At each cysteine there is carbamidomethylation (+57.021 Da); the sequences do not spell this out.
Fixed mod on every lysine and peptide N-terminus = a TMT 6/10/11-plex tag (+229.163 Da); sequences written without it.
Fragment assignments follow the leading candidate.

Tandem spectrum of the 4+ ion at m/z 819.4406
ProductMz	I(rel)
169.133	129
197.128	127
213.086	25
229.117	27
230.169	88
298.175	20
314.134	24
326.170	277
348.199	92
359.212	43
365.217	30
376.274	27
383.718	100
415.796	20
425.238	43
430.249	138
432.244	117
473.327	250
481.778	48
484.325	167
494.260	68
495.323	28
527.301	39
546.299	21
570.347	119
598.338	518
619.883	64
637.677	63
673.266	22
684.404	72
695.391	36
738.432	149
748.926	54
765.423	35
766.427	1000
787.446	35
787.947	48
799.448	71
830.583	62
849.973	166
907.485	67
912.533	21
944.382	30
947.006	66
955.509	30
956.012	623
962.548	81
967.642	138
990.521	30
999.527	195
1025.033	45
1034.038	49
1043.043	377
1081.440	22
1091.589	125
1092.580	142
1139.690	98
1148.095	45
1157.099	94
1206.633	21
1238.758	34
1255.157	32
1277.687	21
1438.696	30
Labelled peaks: PV-28 internal = 169.133 | PV internal = 197.128 | PD internal = 213.086 | VE internal = 229.117 | cleaved tag = 230.169 | PDT internal = 314.134 | PVE internal = 326.170 | b1 = 359.212 | PAPV internal = 365.217 | y1 = 376.274 | y3(2+) = 415.796 | PVEV internal = 425.238 | b2 = 430.249 | y2 = 473.327 | y4(2+) = 484.325 | PAPVE internal = 494.260 | HK internal = 495.323 | b3 = 527.301 | y6(2+) = 570.347 | b4 = 598.338 | y7(2+) = 619.883 | y13(3+) = 637.677 | PDTTEE internal = 673.266 | y8(2+) = 684.404 | b5 = 695.391 | a6 = 738.432 | y9(2+) = 748.926 | b6 = 766.427 | y10(2+) = 799.448 | y3 = 830.583 | y11(2+) = 849.973 | y12(2+) = 907.485 | y13-18(2+) = 947.006 | y13(2+) = 956.012 | b8 = 962.548 | y4 = 967.642 | y14-18(2+) = 990.521 | y14(2+) = 999.527 | y15-18(2+) = 1034.038 | y15(2+) = 1043.043 | b9 = 1091.589 | y16(2+) = 1092.580 | y6 = 1139.690 | y17-18(2+) = 1148.095 | y17(2+) = 1157.099 | y18(2+) = 1206.633 | y7 = 1238.758 | y19(2+) = 1255.157 | b11 = 1277.687
Best candidate: EAPAPAPVEVSSPDTTEEVGDHKPK, 0.99
Calculated monoisotopic mass: 3273.7337 Da
Precursor mass error: -0.1 ppm
Bonds covered: 23 of 24
Source protein: PDZ domain-containing protein (PDZK1, A0ABI7ZKX1)
Location: 426-450
Observed mass: 3273.733 Da

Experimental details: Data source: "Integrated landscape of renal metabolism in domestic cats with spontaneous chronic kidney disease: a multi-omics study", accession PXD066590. Source species: Felis catus. Experimental condition: material: kidney cortex. Peptides were generated by digestion with trypsin. Acquired on Orbitrap Fusion Lumos.